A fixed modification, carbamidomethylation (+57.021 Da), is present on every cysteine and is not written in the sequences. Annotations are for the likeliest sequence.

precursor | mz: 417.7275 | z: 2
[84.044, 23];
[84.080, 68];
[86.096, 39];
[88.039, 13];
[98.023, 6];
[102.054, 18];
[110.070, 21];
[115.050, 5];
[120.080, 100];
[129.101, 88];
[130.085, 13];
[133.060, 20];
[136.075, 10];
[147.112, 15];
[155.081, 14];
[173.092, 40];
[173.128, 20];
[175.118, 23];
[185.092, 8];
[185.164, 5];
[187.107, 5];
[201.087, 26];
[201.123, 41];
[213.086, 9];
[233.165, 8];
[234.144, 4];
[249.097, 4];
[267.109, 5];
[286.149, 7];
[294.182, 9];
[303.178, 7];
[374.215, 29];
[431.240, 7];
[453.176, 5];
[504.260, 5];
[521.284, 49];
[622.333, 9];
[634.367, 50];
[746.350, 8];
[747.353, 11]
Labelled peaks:
| m/z | ion |
|---|---|
| 175.12 | y1 +R |
| 303.18 | y2 +Q |
| 374.22 | y3 +A |
| 521.28 | y4 +F |
| 634.37 | y5 +L |
| 201.09 | b2 +AE |
| 286.15 | y2-NH3 |
| 504.26 | y4-NH3 |
| 173.09 | a2 |
| 84.04 | Imm-E-H2O |
| 86.10 | Imm-L/I |
| 102.05 | Imm-E |
| 120.08 | Imm-F |
Best match: AELFAQR, 99%
Modified residues: none
Theoretical neutral mass: 833.4396 Da
Protein: Damage-control phosphatase ARMT1-like metal-binding domain-containing protein (KIW84_063540, A0A9D4WA49)
Protein positions: 134-140
Taxon: Pisum sativum
Order not fixed by the main ion series: A1-E2

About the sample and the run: This one is from Lathyrus oleraceus. Recorded for this sample: material: chloroplast membrane fraction; extract: sucrose gradient membrane fraction, in-gel tryptic digest. Enzyme used for proteolysis: trypsin. The spectra were recorded on Orbitrap Eclipse.